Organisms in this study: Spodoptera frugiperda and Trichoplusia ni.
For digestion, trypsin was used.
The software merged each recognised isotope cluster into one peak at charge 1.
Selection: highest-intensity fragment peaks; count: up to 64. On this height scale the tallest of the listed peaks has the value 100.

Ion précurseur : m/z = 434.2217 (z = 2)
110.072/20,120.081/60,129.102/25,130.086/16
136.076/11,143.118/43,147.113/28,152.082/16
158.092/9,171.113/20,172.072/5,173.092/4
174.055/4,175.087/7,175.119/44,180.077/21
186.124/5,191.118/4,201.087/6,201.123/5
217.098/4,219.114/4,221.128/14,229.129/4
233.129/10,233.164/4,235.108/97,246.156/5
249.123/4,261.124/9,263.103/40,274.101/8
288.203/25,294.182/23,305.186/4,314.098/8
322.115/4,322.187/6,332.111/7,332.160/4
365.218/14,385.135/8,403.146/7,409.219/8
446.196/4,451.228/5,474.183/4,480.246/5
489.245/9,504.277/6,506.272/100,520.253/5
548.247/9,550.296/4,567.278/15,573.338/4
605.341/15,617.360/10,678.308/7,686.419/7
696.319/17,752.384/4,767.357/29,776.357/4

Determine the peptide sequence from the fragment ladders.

For precursor m/z 434.2217 and charge 2+: neutral mass 866.429 Da.

y series read C-terminus first; origin at water plus a proton (19.018):
y1 175.119: +156.101 = R
y2 246.156: +71.037 = A
y3 409.219: +163.063 = Y
y4 506.272: +97.053 = P
y5 605.341: +99.069 = V
From the last y ion to the intact peptide (MH+): 262.10 = a gap, perhaps D + F, or M + M

That gives <gap 262.10>VPYAR; these steps do not settle the rest.

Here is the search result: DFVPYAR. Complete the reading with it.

DF weighs 262.095, for the gap of 262.10.
Whole peptide: calculated 866.429 Da, measured 866.429.

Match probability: 0.99
Annotation:
m/z 506.27: y4
m/z 235.11: a2
m/z 120.08: immonium F
m/z 175.12: y1
m/z 263.10: b2
m/z 605.34: y5
m/z 136.08: immonium Y
m/z 233.13: internal PY-CO
m/z 489.25: y4-NH3
m/z 158.09: y1-NH3
m/z 261.12: internal PY
m/z 409.22: y3
m/z 246.16: y2
m/z 332.16: internal PYA
m/z 229.13: y2-NH3